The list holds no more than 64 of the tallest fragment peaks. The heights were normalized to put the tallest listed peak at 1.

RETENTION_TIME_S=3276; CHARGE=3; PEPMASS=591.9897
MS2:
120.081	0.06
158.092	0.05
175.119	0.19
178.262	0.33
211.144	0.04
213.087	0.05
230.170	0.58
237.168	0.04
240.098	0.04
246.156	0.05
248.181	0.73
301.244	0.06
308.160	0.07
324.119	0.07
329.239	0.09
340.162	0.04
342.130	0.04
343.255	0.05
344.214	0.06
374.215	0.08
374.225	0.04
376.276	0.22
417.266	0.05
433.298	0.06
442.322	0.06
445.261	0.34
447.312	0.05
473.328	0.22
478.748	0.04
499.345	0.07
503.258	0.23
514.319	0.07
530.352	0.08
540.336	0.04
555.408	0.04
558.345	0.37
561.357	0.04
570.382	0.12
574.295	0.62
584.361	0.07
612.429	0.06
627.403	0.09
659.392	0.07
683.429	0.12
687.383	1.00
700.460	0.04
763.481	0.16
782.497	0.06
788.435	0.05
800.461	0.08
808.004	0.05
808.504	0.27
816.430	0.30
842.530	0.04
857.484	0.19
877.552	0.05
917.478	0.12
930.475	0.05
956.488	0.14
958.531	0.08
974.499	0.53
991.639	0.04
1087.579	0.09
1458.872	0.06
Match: (+229.16)-NTIEETGILAEQAR [0.99]
Theoretical neutral mass: 1772.9471 Da
Residues whose order the peaks leave open: none
Ion assignments:
mz,ion
687.383,b4
574.295,y5
230.170,cleaved tag
974.499,b7
558.345,b3
445.261,b2
816.430,b5
503.258,y4
857.484,y8
175.119,y1
956.488,b7-H2O
917.478,b6
1087.579,b8
800.461,y7
958.531,y9
530.352,a3
374.215,y3
659.392,a4
344.214,b1
788.435,a5
417.266,a2
246.156,y2
158.092,y1-NH3
540.336,b3-H2O

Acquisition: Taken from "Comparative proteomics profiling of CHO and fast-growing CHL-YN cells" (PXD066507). The analysed material came from Cricetulus griseus. Recorded for this sample: tmt channels: CHO-K1-IgG cells, CHL-YN-IgG cells, lung tissue (triplicates); fraction: 23. Proteolytic enzyme: trypsin. Mass spectrometer: Orbitrap Fusion Lumos. Fragmentation method: HCD.